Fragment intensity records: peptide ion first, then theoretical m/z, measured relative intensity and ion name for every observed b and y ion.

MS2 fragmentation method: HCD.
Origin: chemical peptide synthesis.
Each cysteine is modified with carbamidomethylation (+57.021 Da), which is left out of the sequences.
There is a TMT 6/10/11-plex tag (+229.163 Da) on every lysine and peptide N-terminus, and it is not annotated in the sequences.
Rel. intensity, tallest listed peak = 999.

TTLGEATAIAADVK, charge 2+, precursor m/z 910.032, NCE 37
331.218;330 (b1)
376.276;599 (y1)
432.266;390 (b2)
475.344;999 (y2)
545.350;210 (b3)
590.371;150 (y3)
602.371;130 (b4)
661.408;150 (y4)
731.414;260 (b5)
732.445;240 (y5)
802.451;140 (b6)
845.529;90 (y6)
903.498;140 (b7)
916.567;70 (y7)
974.536;170 (b8)
1017.614;60 (y8)
1087.620;100 (b9)
1088.651;80 (y9)
1158.657;50 (b10)
1217.694;10 (y10)
1229.694;10 (b11)
1274.715;30 (y11)
1344.721;30 (b12)

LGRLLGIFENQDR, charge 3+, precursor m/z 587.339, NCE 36
175.119;999 (y1)
278.692;380 (b3^2+)
290.146;60 (y2)
343.254;130 (b1)
400.276;70 (b2)
404.683;70 (y6^2+)
420.287;110 (b6^2+)
461.225;50 (y7^2+)
476.829;240 (b7^2+)
532.247;340 (y4)
550.363;220 (b8^2+)
614.884;370 (b9^2+)
661.290;240 (y5)
671.906;210 (b10^2+)
793.449;370 (b12^2+)
808.358;500 (y6)
978.464;250 (y8)

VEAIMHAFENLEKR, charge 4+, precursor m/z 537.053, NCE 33
175.119;40 (y1)
266.692;130 (y2^2+)
329.239;20 (b1)
444.777;60 (y5^2+)
455.755;140 (b6^2+)
458.256;380 (y9^3+)
491.273;90 (b7^2+)
501.936;50 (y10^3+)
509.298;60 (y6^2+)
529.318;430 (b3)
532.377;20 (y2)
564.807;20 (b8^2+)
582.832;450 (y7^2+)
618.351;999 (y8^2+)
629.329;40 (b9^2+)
642.402;519 (b4)
657.697;20 (b13^3+)
686.350;60 (b10^2+)
686.880;679 (y9^2+)
752.401;180 (y10^2+)
773.443;440 (b5)
807.413;30 (b12^2+)

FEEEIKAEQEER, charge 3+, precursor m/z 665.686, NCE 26
175.119;210 (y1)
304.162;500 (y2)
377.239;40 (b1)
433.204;10 (y3)
506.281;60 (b2)
559.804;30 (y7^2+)
561.263;90 (y4)
616.346;190 (y8^2+)
617.858;160 (b6^2+)
635.324;80 (b3)
653.376;80 (b7^2+)
680.867;90 (y9^2+)
717.898;260 (b8^2+)
745.388;130 (y10^2+)
761.342;30 (y6)
764.366;100 (b4)
781.927;110 (b9^2+)
809.910;90 (y11^2+)
846.448;999 (b10^2+)
910.970;490 (b11^2+)

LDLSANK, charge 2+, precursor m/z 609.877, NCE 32
343.254;310 (b1)
376.276;280 (y1)
458.281;999 (b2)
490.319;190 (y2)
561.356;180 (y3)
571.365;270 (b3)
648.388;360 (y4)
658.397;200 (b4)
729.434;100 (b5)
761.472;579 (y5)
843.477;130 (b6)
876.499;310 (y6)

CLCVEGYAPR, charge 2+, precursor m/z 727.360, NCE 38
175.119;986 (y1)
272.172;519 (y2)
343.209;186 (y3)
390.201;999 (b1)
503.285;320 (b2)
506.272;53 (y4)
563.294;959 (y5)
663.316;626 (b3)
692.336;133 (y6)
762.384;333 (b4)
791.405;160 (y7)
891.427;333 (b5)
948.448;586 (b6)
951.435;226 (y8)
1064.519;293 (y9)
1111.511;240 (b7)
1182.548;146 (b8)
1279.601;80 (b9)

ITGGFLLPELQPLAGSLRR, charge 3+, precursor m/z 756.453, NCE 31
175.119;180 (y1)
294.682;30 (y5^2+)
330.201;20 (y6^2+)
343.254;190 (b1)
435.269;340 (y8^2+)
444.302;70 (b2)
499.299;100 (y9^2+)
501.323;20 (b3)
555.841;320 (y10^2+)
558.345;40 (b4)
588.358;60 (y5)
659.395;40 (y6)
668.888;440 (y12^2+)
705.413;290 (b5)
725.430;80 (y13^2+)
772.479;20 (y7)
781.972;30 (y14^2+)
818.497;659 (b6)
855.507;20 (y15^2+)
869.532;480 (y8)
884.017;30 (y16^2+)
912.528;120 (y17^2+)
931.581;999 (b7)
963.052;490 (y18^2+)
997.590;80 (y9)
1047.120;280 (b18^2+)
1110.674;40 (y10)
1157.677;250 (b9)
1270.761;100 (b10)
1336.770;160 (y12)
1398.819;130 (b11)

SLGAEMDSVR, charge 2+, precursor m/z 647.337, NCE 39
175.119;639 (y1)
274.187;70 (y2)
317.202;350 (b1)
361.219;999 (y3)
430.286;160 (b2)
476.246;40 (y4)
487.308;140 (b3)
558.345;210 (b4)
607.287;140 (y5)
687.387;380 (b5)
736.329;20 (y6)
807.367;20 (y7)
818.428;60 (b6)
864.388;110 (y8)
933.455;290 (b7)
977.472;70 (y9)
1020.487;90 (b8)
1119.555;50 (b9)

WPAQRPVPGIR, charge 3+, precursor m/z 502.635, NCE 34
175.119;555 (y1)
221.642;37 (y4^2+)
397.753;37 (y7^2+)
416.250;407 (b1)
434.753;666 (b5^2+)
442.277;555 (y4)
461.783;37 (y8^2+)
483.280;111 (b6^2+)
497.301;74 (y9^2+)
532.814;259 (b7^2+)
541.346;74 (y5)
545.828;666 (y10^2+)
584.339;296 (b3)
609.851;703 (b9^2+)
638.398;999 (y6)
666.393;444 (b10^2+)
712.398;111 (b4)

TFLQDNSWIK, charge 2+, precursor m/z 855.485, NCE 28
331.218;400 (b1)
376.276;999 (y1)
478.286;300 (b2)
489.360;370 (y2)
591.370;360 (b3)
675.439;160 (y3)
719.429;240 (b4)
762.471;180 (y4)
834.456;879 (b5)
876.514;809 (y5)
948.499;90 (b6)
991.541;210 (y6)
1035.531;130 (b7)
1119.600;200 (y7)
1221.610;130 (b8)
1232.684;130 (y8)
1334.694;280 (b9)
1379.752;130 (y9)

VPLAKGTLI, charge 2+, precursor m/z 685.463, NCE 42
245.186;20 (y2)
329.239;999 (b1)
426.291;40 (b2)
484.339;50 (b5^2+)
512.850;30 (b6^2+)
521.347;20 (y8^2+)
539.375;80 (b3)
563.373;100 (b7^2+)
610.413;80 (b4)
619.915;30 (b8^2+)
760.513;170 (y5)
831.550;170 (y6)
944.634;60 (y7)
1024.692;20 (b6)
1041.687;529 (y8)

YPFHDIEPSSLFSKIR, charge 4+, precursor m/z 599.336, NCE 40
175.119;170 (y1)
288.203;30 (y2)
366.750;20 (y4^2+)
387.710;190 (b4^2+)
393.234;500 (b1)
440.284;20 (y5^2+)
445.224;909 (b5^2+)
490.286;150 (b2)
496.826;30 (y6^2+)
501.766;40 (b6^2+)
540.342;60 (y7^2+)
566.287;70 (b7^2+)
583.858;120 (y8^2+)
586.663;30 (y13^3+)
632.385;799 (y9^2+)
637.355;999 (b3)
645.461;10 (y3)
696.906;170 (y10^2+)
732.493;60 (y4)
753.448;100 (y11^2+)
774.414;20 (b4)
810.962;130 (y12^2+)
879.561;90 (y5)
889.441;70 (b5)
992.645;30 (y6)
1002.525;10 (b6)
1079.677;50 (y7)
1131.567;20 (b7)
1166.709;70 (y8)
1263.762;140 (y9)
1392.805;20 (y10)